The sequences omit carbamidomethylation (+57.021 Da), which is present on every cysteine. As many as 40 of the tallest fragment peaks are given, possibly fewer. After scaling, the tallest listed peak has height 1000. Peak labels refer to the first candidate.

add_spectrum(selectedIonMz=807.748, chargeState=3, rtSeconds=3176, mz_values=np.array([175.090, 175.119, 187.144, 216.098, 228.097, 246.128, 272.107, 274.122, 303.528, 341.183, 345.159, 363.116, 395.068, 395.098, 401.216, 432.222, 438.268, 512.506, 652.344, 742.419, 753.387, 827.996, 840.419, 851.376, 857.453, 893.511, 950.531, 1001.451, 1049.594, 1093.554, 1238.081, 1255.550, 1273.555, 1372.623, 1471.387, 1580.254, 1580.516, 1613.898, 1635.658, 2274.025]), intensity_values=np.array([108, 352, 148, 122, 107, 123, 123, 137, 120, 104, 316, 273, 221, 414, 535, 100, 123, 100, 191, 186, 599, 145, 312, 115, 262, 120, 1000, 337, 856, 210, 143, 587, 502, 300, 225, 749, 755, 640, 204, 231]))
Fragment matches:
- 438.27: y3
- 893.51: y8
- 950.53: y9
- 1049.59: y10
- 652.34: b6
- 753.39: b7
- 840.42: b8
- 1273.56: b13
- 1372.62: b14
- 1255.55: b13-H2O
Candidates, best first: {"(pyro)-QSRPSLTSSGDSSVVGEALAAYKK": 0.90}
Modifications: cyclisation to pyroglutamate on the N-terminus
Chemical formula: C103H169N29O38
Calculated monoisotopic mass: 2420.2183 Da
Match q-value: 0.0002
Neutral mass: 2420.222 Da
Order not fixed by the main ion series: Q1-L6, S9-S13, E17-A21, Y22-K24

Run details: The sample was prepared from Schistosoma mansoni. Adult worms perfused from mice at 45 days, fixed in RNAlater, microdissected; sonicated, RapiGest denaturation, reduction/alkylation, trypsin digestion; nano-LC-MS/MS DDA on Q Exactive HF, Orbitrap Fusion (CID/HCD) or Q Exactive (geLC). Digestion enzyme: trypsin.